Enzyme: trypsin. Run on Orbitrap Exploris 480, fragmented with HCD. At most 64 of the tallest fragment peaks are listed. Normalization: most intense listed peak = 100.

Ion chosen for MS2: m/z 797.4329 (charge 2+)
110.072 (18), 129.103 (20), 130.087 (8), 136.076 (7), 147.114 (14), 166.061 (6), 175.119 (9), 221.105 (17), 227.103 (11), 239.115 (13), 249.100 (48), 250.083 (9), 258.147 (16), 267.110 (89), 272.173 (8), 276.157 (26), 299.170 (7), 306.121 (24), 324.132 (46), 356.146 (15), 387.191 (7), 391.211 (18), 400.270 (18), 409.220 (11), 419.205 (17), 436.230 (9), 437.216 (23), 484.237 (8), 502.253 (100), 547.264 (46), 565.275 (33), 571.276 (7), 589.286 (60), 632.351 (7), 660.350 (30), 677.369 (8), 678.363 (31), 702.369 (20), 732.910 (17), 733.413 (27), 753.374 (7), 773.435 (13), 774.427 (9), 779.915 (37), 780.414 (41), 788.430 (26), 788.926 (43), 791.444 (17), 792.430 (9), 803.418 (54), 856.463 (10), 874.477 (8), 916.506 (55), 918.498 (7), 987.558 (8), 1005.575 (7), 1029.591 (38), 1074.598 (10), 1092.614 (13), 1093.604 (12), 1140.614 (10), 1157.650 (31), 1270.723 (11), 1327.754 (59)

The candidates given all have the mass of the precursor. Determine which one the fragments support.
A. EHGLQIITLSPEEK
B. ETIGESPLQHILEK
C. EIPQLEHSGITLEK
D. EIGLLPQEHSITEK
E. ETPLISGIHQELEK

A, sequence EHGLQIITLSPEEK.

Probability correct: 99%
Fragment matches: 110.072: immonium H | 129.103: y1-H2O | 130.087: y1-NH3 | 147.114: y1 | 227.103: internal PE | 239.115: a2 | 249.100: b2-H2O | 258.147: y2-H2O | 267.110: b2 | 276.157: y2 | 299.170: internal GLQ | 306.121: b3-H2O | 324.132: b3 | 356.146: internal PEE | 387.191: y3-H2O | 409.220: a4 | 419.205: b4-H2O | 436.230: internal HGLQ | 437.216: b4 | 484.237: y4-H2O | 502.253: y4 | 547.264: b5-H2O | 565.275: b5 | 571.276: y5-H2O | 589.286: y5 | 660.350: b6-H2O | 678.363: b6 | 702.369: y6 | 732.910: y13^2 | 733.413: y13^2+i | 773.435: b7-H2O | 788.430: parent-H2O^2 | 788.926: parent-H2O^2+i | 791.444: b7 | 803.418: y7 | 874.477: b8-H2O | 916.506: y8 | 987.558: b9-H2O | 1005.575: b9 | 1029.591: y9 | 1074.598: b10-H2O | 1092.614: b10 | 1140.614: y10-NH3 | 1157.650: y10 | 1270.723: y11 | 1327.754: y12